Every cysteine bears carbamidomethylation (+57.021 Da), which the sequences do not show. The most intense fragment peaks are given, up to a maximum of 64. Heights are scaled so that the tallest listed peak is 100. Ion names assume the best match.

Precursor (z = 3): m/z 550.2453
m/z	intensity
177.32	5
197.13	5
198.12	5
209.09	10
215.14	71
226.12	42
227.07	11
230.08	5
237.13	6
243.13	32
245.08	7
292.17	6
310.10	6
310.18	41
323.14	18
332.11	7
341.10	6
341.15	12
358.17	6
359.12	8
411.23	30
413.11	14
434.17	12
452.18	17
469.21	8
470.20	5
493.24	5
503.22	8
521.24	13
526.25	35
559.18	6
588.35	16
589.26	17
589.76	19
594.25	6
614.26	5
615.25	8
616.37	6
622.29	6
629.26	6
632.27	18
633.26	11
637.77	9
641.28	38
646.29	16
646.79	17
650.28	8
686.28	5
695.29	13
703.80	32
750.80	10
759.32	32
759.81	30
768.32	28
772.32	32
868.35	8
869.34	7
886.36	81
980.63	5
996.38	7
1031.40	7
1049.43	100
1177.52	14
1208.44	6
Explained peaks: [(215.14, "a2"), (227.07, "internal ED-18"), (230.08, "internal DN"), (243.13, "b2"), (245.08, "internal ED"), (292.17, "y2-18"), (310.18, "y2"), (332.11, "internal DDT"), (358.17, "internal DNK"), (411.23, "y3"), (521.24, "internal DNKY"), (526.25, "y4"), (589.26, "y9^2"), (589.76, "y9^2 13C"), (637.77, "y10-17^2"), (641.28, "y5"), (646.29, "y10^2"), (646.79, "y10^2 13C"), (695.29, "y11-17^2"), (703.80, "y11^2"), (759.32, "y12-18^2"), (759.81, "y12-17^2"), (768.32, "y12^2"), (772.32, "y6"), (868.35, "y7-18"), (869.34, "y7-17"), (886.36, "y7"), (1049.43, "y8"), (1177.52, "y9")]
Best match: IEDNKYNMDDTYK, probability 0.99
Molecular formula: C70H105N17O27S; Calculated monoisotopic mass: 1647.7087 Da; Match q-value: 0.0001; Order not shown by the fragments: Y12-K13

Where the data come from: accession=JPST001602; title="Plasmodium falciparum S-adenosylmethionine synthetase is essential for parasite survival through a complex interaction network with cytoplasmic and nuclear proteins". Conditions of this sample: organism: Plasmodium falciparum; strain: NF54; extract: streptavidin pull-down of biotinylated proteins; method: nanoLC-MS/MS Orbitrap Exploris 480 DDA positive mode. Peptides were produced with trypsin as the protease. Fragmentation: HCD.